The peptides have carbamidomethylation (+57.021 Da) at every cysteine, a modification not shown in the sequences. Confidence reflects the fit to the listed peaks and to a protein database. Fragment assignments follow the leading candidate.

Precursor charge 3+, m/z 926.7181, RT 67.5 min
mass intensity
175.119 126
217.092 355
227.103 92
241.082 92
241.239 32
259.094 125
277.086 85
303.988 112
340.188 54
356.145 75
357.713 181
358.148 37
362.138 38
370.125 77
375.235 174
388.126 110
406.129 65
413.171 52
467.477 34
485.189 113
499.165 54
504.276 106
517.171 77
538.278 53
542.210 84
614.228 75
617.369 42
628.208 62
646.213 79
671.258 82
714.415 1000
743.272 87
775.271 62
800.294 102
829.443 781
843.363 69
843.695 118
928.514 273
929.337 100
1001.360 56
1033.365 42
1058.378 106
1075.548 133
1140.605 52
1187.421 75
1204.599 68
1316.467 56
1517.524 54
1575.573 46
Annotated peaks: 175.119 -> y1 +R; 375.235 -> y3 +TV; 504.276 -> y4 +E; 617.369 -> y5 +L; 714.415 -> y6 +P; 357.713 -> y6(2+); 829.443 -> y7 +D; 928.514 -> y8 +V; 1075.548 -> y9 +M(+15.99); 538.278 -> y9(2+); 1204.599 -> y10 +E; 413.171 -> b4; 542.210 -> b5 +E; 671.258 -> b6 +E; 800.294 -> b7 +E; 929.337 -> b8 +E; 1058.378 -> b9 +E; 1187.421 -> b10 +E; 1316.467 -> b11 +E; 227.103 -> EP internal; 241.082 -> EE-H2O internal; 259.094 -> EE internal; 277.086 -> EM(+15.99) internal; 340.188 -> PLE internal; 356.145 -> EPE internal; 362.138 -> M(+15.99)VD internal; 406.129 -> EEM(+15.99) internal; 485.189 -> EPEE internal; 614.228 -> PEEEE internal; 743.272 -> PEEEEE internal
Peptide: GEPEEEEEEEEEEEM(+15.99)VDPLETVR [99%]
Molecular formula: C112H172N26O54S | Error: +3.3 ppm | Taxon: Danio rerio | Neutral mass: 2777.132 Da | Specificity: one end was not made by the enzyme | Order not fixed by the main ion series: G1-E4, T21-V22

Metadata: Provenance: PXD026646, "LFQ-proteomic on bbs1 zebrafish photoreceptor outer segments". Taxon: Danio rerio. Proteolysis was carried out with trypsin. Instrument: Q Exactive HF, HCD.